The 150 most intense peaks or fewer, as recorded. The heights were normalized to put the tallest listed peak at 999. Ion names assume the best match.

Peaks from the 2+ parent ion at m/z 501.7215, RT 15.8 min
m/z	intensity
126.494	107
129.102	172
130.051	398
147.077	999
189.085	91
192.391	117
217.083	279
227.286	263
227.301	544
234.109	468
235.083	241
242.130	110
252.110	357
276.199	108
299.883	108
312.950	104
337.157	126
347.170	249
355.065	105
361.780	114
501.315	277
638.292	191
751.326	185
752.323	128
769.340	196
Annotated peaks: 147.077 y1, 234.109 y2, 751.326 y6, 252.110 b2, 638.292 b5, 769.340 b6, 130.051 y1-NH3, 217.083 y2-NH3, 235.083 b2-NH3, 752.323 y6 iso1
Assignment: NHKEEMSQ (prob. 0.98)
Molecular formula: C39H63N13O16S; Precursor mass error: +4.8 ppm; Explained intensity: 57%; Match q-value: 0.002; Protein: Keratin, type I cytoskeletal 9 (KRT9, P35527); Location: 291-298; Measured neutral mass: 1001.428 Da; Order not fixed by the main ion series: N1-H2, K3-E5

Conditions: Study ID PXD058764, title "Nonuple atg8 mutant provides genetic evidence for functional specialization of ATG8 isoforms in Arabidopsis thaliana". The sample derives from Arabidopsis thaliana. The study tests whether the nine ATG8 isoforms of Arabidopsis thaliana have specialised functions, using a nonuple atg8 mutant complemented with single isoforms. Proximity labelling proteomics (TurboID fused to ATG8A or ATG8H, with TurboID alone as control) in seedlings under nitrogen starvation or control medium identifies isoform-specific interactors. Sample details: strain: Col-0; material: seedlings, 7-day-old; extract: streptavidin pull-down of biotinylated proteins, on-bead trypsin digest. The digest was prepared with trypsin. Fragment spectra were generated by HCD and measured on Orbitrap Exploris 480.